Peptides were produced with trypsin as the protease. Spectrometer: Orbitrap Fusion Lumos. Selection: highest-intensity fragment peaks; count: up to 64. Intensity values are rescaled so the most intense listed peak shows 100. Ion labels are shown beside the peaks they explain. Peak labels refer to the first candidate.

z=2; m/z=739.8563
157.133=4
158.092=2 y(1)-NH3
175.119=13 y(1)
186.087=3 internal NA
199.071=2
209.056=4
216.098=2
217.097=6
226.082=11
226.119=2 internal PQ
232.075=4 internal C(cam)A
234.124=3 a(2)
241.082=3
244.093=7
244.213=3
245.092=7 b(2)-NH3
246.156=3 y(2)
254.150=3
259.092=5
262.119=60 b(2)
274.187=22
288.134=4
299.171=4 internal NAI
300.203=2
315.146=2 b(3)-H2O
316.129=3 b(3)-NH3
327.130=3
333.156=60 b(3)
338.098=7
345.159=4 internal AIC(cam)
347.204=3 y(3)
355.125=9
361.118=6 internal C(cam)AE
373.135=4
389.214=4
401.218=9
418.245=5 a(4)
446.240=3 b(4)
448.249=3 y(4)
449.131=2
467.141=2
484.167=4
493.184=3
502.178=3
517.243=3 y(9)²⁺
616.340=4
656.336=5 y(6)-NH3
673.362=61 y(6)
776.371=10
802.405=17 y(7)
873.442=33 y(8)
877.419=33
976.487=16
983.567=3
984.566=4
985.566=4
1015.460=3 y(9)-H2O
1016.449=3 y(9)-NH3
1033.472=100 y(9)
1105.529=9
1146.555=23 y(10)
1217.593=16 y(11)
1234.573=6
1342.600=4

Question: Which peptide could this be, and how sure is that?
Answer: FNAIC(cam)AEPQTTAR
P(correct): 0.99
Runners-up: nothing close

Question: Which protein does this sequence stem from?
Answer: Lysine--tRNA ligase (EHI_047810, C4M7X2), residues 416 to 428.

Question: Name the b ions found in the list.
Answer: b2, b3 and b4.

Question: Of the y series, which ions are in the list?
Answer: y1, y2, y3, y4, y6, y7, y8, y9, y10 and y11.

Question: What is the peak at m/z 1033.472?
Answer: m/z 1033.472 is identified as y(9), representing the last 9 residues (CAEPQTTAR), charge 1+.